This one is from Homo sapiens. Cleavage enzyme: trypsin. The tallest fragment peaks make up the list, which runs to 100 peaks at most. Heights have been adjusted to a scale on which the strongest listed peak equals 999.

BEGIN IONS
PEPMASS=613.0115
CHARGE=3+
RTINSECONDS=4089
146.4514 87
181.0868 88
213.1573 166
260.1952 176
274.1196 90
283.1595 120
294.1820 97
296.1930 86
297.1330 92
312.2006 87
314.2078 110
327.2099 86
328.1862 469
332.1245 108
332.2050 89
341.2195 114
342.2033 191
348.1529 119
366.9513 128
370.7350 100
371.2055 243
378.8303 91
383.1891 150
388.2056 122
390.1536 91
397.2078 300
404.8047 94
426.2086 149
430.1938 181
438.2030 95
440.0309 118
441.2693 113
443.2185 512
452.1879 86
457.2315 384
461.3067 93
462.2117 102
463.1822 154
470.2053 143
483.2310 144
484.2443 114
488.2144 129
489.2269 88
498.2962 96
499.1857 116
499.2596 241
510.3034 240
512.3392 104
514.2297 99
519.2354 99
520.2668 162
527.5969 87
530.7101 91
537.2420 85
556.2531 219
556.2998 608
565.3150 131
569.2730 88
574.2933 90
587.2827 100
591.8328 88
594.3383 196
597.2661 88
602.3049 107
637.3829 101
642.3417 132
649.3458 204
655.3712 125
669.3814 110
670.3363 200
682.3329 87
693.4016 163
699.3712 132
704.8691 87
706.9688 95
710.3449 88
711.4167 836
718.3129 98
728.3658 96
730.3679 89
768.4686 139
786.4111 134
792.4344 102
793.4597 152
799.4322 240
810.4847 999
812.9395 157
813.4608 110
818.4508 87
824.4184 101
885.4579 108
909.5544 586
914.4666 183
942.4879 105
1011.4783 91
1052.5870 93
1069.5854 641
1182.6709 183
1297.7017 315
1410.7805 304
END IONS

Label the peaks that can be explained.
213.1573: b2, 328.1862: b3, 341.2195: int. VLQ, 342.2033: int. LDL, 371.2055: y3, 441.2693: int. LDVL, 499.2596: y4, 591.8328: y10^2, 594.3383: y5-18, 649.3458: y11^2, 655.3712: b6, 693.4016: y6-18, 711.4167: y6, 793.4597: y7-17, 810.4847: y7, 812.9395: y14^2, 909.5544: y8, 1069.5854: y9, 1182.6709: y10, 1297.7017: y11, 1410.7805: y12

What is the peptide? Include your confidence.
VLDVLDLC[+57.0215]VVVLQSHK
Probability correct: 0.99
Lower-ranked matches: n/a

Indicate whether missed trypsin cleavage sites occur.
Missed sites: 0.

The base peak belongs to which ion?
m/z 810.4847, ion y7, the last 7 residues (VVLQSHK), charge 1+.

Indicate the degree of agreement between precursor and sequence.
The error is -2.8 ppm relative to the theoretical m/z of 613.0132.